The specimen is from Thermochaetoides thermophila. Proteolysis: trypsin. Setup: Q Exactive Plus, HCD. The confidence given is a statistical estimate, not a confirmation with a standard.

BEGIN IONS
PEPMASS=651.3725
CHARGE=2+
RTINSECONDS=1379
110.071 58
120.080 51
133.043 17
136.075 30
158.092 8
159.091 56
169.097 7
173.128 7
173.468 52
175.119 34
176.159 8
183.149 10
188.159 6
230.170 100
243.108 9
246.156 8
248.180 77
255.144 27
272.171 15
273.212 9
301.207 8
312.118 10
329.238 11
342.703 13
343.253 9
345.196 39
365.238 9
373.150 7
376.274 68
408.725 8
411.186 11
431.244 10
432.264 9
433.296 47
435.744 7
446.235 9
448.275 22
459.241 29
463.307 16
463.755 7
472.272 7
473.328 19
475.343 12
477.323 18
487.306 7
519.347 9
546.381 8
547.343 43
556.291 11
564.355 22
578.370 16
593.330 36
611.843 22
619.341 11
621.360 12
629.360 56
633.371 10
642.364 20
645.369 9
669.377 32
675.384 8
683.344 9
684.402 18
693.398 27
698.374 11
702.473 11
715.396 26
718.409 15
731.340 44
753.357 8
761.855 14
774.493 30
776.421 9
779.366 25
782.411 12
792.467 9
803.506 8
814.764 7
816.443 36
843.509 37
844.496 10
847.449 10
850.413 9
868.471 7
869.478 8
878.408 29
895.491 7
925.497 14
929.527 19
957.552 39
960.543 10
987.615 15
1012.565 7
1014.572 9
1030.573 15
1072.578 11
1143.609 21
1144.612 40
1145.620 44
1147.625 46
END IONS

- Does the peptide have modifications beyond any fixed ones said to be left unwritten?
  Yes, namely a TMT 6/10/11-plex tag on the N-terminus.

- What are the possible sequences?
  [+229.1629]-DNPIFLTPR
Probability correct: 0.99
Runners-up: none

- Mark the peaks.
  175.119: y1 | 272.171: y2 | 633.371: y5 | 843.509: y7 | 957.552: y8 | 345.196: b1 | 459.241: b2 | 556.291: b3 | 669.377: b4 | 816.443: b5 | 929.527: b6 | 1030.573: b7 | 158.092: y1-NH3 | 255.144: y2-NH3 | 1012.565: b7-H2O | 431.244: a2 | 642.364: precursor-H2O^2 | 120.080: immonium F | 230.170: intact tag

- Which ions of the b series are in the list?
  b1, b2, b3, b4, b5, b6 and b7.